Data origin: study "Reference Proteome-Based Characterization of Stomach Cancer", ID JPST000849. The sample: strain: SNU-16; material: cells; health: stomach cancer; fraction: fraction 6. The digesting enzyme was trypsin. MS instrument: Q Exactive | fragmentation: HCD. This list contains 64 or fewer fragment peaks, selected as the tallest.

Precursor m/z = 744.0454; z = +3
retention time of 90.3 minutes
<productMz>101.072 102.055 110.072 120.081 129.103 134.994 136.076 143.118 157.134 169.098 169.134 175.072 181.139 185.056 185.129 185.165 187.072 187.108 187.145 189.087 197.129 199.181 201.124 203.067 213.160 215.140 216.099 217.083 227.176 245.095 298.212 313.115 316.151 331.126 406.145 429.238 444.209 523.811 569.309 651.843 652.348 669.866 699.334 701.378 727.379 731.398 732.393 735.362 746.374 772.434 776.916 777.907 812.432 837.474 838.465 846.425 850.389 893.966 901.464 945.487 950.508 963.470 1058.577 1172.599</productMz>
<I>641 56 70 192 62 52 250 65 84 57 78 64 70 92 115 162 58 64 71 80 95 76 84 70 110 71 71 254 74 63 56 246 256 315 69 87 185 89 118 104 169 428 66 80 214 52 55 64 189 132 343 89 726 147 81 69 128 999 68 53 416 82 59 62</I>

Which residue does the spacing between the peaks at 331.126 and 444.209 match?
The gap comes to 113.083. The residue that fits is leucine or isoleucine (L/I), residue mass 113.084.

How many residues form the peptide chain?
19 residues long.

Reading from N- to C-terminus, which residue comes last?
R (arginine).

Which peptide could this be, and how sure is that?
DSQLYAVDYETLTR[Label:13C(6)]PFSGR[Label:13C(6)]
Probability: 0.99
Could also be: none

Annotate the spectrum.
  893.966 y15^2
  812.432 y14^2
  101.072 imm(Q)
  669.866 y11^2
  950.508 y16^2
  776.916 y13^2
  331.126 b3
  136.076 imm(Y)
  313.115 b3-18
  727.379 y12^2
  120.081 imm(F)
  444.209 b4
  197.129 internal TL-18
  185.056 b2-18
  523.811 y9^2
  187.145 internal TL-28
  215.140 internal TL
  216.099 internal SQ
  181.139 y1
  203.067 b2
  175.072 a2
  102.055 imm(E)

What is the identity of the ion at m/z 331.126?
It is b3 at m/z 331.126: the first 3 residues (DSQ), charge 1+.

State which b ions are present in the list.
b2, b3 and b4.

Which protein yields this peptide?
Small ribosomal subunit protein mS34 (MRPS34, P82930), residues 30 to 48.